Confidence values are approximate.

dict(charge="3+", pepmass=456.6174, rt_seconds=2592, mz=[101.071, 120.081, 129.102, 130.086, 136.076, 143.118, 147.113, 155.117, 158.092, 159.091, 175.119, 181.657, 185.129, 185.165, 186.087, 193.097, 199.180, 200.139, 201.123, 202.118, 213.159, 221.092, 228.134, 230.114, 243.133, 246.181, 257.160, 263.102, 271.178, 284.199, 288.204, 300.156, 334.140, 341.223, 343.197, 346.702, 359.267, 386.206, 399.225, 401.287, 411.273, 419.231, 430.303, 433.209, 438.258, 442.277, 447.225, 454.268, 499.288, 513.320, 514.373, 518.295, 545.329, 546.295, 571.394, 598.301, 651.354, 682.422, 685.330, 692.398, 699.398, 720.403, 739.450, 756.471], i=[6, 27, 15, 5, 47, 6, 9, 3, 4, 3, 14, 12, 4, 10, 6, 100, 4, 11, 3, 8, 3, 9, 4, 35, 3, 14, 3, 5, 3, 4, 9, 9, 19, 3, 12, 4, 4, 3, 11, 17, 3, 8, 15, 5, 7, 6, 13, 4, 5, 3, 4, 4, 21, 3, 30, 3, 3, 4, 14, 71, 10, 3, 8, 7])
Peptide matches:
* [+57.0215]-AKELLGQGLLLR, probability 0.40
* AKE[+57.0215]LLGQGLLLR, probability 0.30
* AK[+57.0215]ELLGQGLLLR, probability 0.05
The site of the modification is ambiguous.
Observed mass: 1366.830 Da
Peak assignments, assuming the first: a1 at 101.071, b2-H2O^2 at 120.081, y1-NH3 at 158.092, y1 at 175.119, b2 at 257.160, y2-NH3 at 271.178, internal LLG at 284.199, y2 at 288.204, b3 at 386.206, b7^2 at 399.225, y3 at 401.287, b8-NH3^2 at 419.231, b4 at 499.288, y4 at 514.373, y5 at 571.394, y6-NH3 at 682.422, y7-NH3 at 739.450, y7 at 756.471

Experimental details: organism=Mus musculus. Recorded for this sample: material: keratinocytes; genotype: Cre-inducible TurboID-MAP3K1 transgenic. Enzymatic digestion was performed using trypsin. Recorded with HCD fragmentation (instrument: Orbitrap Eclipse).